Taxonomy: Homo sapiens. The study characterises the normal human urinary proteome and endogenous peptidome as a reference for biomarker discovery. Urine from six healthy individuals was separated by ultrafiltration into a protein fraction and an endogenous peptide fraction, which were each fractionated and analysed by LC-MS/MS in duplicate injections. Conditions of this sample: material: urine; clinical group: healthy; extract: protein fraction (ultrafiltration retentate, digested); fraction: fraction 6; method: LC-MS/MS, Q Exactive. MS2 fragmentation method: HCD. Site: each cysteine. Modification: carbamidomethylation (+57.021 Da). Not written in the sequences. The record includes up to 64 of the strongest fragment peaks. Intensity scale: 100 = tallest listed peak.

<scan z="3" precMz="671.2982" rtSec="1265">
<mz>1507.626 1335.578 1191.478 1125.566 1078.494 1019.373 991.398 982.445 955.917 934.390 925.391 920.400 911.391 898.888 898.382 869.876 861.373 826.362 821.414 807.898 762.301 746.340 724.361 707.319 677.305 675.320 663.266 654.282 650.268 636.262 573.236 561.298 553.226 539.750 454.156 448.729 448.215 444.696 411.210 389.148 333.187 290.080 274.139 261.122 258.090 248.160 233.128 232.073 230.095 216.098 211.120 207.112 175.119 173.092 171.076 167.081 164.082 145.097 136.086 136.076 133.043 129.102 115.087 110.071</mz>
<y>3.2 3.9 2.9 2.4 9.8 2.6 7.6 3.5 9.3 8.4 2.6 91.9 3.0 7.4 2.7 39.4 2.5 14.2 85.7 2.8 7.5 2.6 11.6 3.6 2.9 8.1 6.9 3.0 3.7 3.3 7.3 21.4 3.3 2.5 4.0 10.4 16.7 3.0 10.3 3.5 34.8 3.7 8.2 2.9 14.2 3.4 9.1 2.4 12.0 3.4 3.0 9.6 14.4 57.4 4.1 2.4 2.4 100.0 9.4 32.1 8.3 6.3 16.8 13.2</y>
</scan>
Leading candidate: TATSCRPCPCPYIDASR, 99%
Chemical formula: C81H130N26O28S3; Calculated monoisotopic mass: 2010.8710 Da; Error: +0.9 ppm; Source protein: Basement membrane-specific heparan sulfate proteoglycan core protein (HSPG2, P98160); Position in protein: 807-823; Observed mass: 2010.873 Da; Residues whose order the peaks leave open: P7-C8, P9-C10, A15-S16
Ion assignments: 175.119: y1; 333.187: y3; 448.215: y4; 561.298: y5; 724.361: y6; 821.414: y7; 411.210: y7++; 1078.494: y9; 539.750: y9++; 1335.578: y11; 746.340: y12++; 826.362: y13++; 869.876: y14++; 920.400: y15++; 955.917: y16++; 173.092: b2; 274.139: b3; 677.305: b6; 934.390: b8; 1191.478: b10; 216.098: y4-NH3++; 911.391: y15-H2O++; 145.097: a2; 230.095: PC-CO internal; 233.128: PY-CO internal; 258.090: PC internal; 261.122: PY internal; 133.043: imm C(cam); 136.076: imm Y